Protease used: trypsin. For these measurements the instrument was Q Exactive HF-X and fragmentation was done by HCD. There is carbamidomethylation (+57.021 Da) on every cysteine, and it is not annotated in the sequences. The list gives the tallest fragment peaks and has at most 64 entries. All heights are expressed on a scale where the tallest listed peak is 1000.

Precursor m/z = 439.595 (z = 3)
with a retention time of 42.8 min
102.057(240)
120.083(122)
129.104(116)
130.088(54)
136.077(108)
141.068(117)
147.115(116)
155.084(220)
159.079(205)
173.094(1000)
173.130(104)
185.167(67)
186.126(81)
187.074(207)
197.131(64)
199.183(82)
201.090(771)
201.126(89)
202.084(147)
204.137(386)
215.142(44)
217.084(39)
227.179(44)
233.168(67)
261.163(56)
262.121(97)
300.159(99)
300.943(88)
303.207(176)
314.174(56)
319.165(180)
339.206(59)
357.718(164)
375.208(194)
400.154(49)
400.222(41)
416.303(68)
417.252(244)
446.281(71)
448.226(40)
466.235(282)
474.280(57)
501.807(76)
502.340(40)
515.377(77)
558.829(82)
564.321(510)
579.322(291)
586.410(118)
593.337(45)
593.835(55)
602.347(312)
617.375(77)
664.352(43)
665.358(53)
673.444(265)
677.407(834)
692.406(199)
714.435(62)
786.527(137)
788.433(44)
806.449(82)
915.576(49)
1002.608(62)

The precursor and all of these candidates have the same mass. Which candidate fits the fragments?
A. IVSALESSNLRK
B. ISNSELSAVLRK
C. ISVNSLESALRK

Result: B, ISNSELSAVLRK.

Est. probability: 90%
Lower-ranked matches: LSNSELSAVLRK (prob. 5%)
Fragment annotation, taking the likeliest candidate:
imm E: 102.057
y1-H2O: 129.104
y1-NH3: 130.088
y1: 147.115
a2: 173.130
b2: 201.126
y3: 416.303
y9 2+: 501.807
y4: 515.377
y10 2+: 558.829
y5: 586.410
y11-H2O 2+: 593.337
y11-NH3 2+: 593.835
y11 2+: 602.347
y6: 673.444
y7: 786.527
y8: 915.576
y9: 1002.608